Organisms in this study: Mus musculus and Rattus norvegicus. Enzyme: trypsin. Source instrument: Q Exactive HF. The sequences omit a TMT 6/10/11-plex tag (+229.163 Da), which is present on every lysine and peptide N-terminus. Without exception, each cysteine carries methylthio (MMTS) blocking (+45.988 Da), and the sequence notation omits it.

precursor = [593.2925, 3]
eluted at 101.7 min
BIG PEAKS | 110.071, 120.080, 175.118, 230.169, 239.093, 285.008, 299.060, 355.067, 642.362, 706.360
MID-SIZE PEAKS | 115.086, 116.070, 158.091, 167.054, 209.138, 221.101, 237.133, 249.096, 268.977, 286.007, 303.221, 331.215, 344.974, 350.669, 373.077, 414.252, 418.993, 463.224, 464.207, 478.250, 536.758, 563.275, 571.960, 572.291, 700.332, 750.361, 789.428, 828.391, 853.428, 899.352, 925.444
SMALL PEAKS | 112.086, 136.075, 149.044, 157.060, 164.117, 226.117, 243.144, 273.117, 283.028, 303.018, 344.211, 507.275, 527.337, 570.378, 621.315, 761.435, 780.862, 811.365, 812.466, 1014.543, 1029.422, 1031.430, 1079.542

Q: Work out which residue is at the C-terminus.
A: Arginine, R.

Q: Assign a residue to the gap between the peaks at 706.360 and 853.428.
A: It works out to 147.068, which fits phenylalanine (F) (residue mass 147.068).

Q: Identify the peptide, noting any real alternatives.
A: TM[+15.9949]LDFPQHVSSDR (confidence 0.99)

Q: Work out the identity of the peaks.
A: 110.07 immonium H, 112.09 immonium R-NH3, 120.08 immonium F, 158.09 y1-NH3, 175.12 y1, 230.17 cleaved tag, 273.12 y2-NH3, 303.22 a1, 331.22 b1, 350.67 y6²⁺, 414.25 b2-CH4SO, 463.22 y8²⁺, 464.21 y4, 478.25 b2, 527.34 b3-CH4SO, 536.76 y9²⁺, 563.28 y5, 571.96 prec-CH4SO³⁺, 572.29 prec-CH4SO³⁺ iso1, 642.36 b4-CH4SO, 700.33 y6, 706.36 b4, 789.43 b5-CH4SO, 811.37 y7-NH3, 828.39 y7, 853.43 b5, 925.44 y8, 1014.54 b7-CH4SO

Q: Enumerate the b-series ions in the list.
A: b1, b2, b4 and b5.

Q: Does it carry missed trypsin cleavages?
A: None were missed.

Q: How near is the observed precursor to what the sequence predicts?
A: Calculated m/z 593.2962 implies an error of -6.2 ppm.

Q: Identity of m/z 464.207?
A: Ion y4 is the peak at m/z 464.207: the last 4 residues (SSDR), charge 1+.